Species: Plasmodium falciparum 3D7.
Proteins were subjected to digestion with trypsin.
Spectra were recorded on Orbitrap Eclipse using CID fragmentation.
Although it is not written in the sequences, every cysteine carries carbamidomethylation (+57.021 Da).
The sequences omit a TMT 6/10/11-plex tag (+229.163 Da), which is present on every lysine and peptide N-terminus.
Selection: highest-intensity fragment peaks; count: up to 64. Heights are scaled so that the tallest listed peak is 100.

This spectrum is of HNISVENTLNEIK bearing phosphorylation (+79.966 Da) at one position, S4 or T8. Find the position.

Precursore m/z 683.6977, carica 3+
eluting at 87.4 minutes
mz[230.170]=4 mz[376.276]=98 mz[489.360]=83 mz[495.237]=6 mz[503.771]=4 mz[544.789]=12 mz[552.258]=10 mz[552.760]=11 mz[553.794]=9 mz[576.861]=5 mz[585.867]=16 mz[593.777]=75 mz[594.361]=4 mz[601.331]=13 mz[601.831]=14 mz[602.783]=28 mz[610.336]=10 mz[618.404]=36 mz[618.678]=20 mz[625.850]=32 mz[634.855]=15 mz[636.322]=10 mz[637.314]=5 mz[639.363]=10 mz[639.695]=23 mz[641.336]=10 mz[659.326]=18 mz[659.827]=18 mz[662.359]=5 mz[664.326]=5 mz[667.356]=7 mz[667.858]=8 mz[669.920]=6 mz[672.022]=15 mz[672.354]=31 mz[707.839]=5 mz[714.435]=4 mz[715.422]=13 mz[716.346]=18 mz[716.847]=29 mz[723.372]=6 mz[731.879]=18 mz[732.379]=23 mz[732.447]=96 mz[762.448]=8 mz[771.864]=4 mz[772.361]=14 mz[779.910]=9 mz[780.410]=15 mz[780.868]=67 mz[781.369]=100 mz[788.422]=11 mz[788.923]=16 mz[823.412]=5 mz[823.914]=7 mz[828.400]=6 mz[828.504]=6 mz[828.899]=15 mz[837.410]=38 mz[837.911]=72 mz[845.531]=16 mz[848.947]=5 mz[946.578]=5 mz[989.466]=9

The modification is placed on S4, which gives HNIS(+79.97)VENTLNEIK. Evidence: b6++ at 495.237, b7++ at 552.258 and b6 at 989.466. Fits S4. Does not fit T8.

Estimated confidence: 99%
Peak identities: 376.276 y1 | 489.360 y2 | 618.404 y3 | 732.447 y4 | 845.531 y5 | 946.578 y6 | 594.361 b3 | 989.466 b6 | 495.237 b6++ | 552.258 b7++ | 602.783 b8++ | 659.326 b9++ | 716.346 b10++ | 780.868 b11++ | 837.410 b12++ | 714.435 y4-H2O | 715.422 y4-NH3 | 828.504 y5-NH3 | 762.448 b5-H3PO4 | 553.794 b8-H3PO4++ | 593.777 b8-H2O++ | 610.336 b9-H3PO4++ | 667.356 b10-H3PO4++ | 707.839 b10-NH3++ | 731.879 b11-H3PO4++ | 771.864 b11-H2O++ | 772.361 b11-NH3++ | 788.422 b12-H3PO4++ | 828.400 b12-H2O++ | 828.899 b12-NH3++ | 230.170 cleaved tag | 552.760 b7++ M+1 | 659.827 b9++ M+1 | 667.858 b10-H3PO4++ M+1 | 716.847 b10++ M+1 | 732.379 b11-H3PO4++ M+1 | 781.369 b11++ M+1 | 788.923 b12-H3PO4++ M+1 | 837.911 b12++ M+1